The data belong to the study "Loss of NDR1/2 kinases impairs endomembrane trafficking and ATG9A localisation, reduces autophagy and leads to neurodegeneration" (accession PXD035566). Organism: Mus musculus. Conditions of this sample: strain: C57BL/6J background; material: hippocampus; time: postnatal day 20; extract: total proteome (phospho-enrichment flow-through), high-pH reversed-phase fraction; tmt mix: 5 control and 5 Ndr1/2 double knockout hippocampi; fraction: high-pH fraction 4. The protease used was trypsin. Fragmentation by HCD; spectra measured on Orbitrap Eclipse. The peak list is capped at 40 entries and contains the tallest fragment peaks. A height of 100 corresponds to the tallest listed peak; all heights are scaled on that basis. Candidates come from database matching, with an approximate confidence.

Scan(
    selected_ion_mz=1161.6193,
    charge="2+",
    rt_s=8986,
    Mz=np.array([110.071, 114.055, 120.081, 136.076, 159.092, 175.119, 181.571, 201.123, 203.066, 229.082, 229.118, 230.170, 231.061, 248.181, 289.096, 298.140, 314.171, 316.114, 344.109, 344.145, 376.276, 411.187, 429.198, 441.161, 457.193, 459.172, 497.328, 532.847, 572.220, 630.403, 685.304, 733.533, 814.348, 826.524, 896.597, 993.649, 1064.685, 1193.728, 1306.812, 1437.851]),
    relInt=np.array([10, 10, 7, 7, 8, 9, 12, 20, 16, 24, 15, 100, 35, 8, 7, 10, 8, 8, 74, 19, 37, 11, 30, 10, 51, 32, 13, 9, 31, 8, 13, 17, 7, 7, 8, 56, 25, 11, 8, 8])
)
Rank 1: [Acetyl]-ADDIDIEAMLEAPYK[TMT6plex]K[TMT6plex] (confidence 99%)
Mods: acetylation on the N-terminus, a TMT 6/10/11-plex tag on K15 and a TMT 6/10/11-plex tag on K16; Chemical formula: C98[13C]8H170N20[15N]2O33S; Explained intensity: 85%; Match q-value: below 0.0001
Matched peaks:
  376.276 y1
  733.533 y2
  896.597 y3
  993.649 y4
  1064.685 y5
  1193.728 y6
  1306.812 y7
  1437.851 y8
  114.055 b1
  229.082 b2
  344.109 b3
  457.193 b4
  572.220 b5
  685.304 b6
  814.348 b7
  316.114 a3
  429.198 a4
  201.123 DI-CO internal
  203.066 DD-CO internal
  229.118 DI internal
  231.061 DD internal
  298.140 EAP internal
  314.171 IEA internal
  344.145 DDI internal
  459.172 DDID internal
  136.076 immonium Y
  230.170 whole tag